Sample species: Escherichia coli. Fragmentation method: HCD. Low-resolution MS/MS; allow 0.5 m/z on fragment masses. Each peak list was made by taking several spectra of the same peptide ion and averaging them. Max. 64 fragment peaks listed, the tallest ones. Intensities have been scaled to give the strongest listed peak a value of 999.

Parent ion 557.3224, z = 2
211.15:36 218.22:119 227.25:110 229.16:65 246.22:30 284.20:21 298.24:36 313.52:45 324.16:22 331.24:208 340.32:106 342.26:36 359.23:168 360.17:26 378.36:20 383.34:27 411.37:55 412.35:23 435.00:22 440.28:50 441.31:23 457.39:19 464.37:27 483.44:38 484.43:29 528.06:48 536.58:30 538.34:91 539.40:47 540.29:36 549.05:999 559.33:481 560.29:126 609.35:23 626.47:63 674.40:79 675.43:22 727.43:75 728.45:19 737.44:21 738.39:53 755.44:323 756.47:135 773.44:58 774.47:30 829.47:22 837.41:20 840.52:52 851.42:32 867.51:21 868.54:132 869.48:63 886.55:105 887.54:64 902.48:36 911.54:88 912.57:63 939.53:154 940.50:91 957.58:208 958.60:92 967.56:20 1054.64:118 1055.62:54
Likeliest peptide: RALVDAELAR, probability 99%
Chemical formula: C47H84N16O15 | Theoretical neutral mass: 1112.6302 Da | Protein: Regulator of ribonuclease activity A (rraA, P0A8R0) | Taxon: Escherichia coli
Fragment assignments:
211.15,b2-NH3
229.16,y2-NH3
246.22,y2
324.16,b3-NH3
342.26,y3-NH3
359.23,y3
360.17,y3 13C
440.28,b4
538.34,b5-NH3
559.33,y5
560.29,y5 13C
609.35,b6-NH3
626.47,b6
674.40,y6
675.43,y6 13C
727.43,a7
737.44,b7-H2O
738.39,b7-NH3
755.44,b7
773.44,y7
774.47,y7 13C
840.52,a8
851.42,b8-NH3
868.54,b8
886.55,y8
887.54,y8 13C
911.54,a9
939.53,b9
940.50,b9 13C
957.58,y9
958.60,y9 13C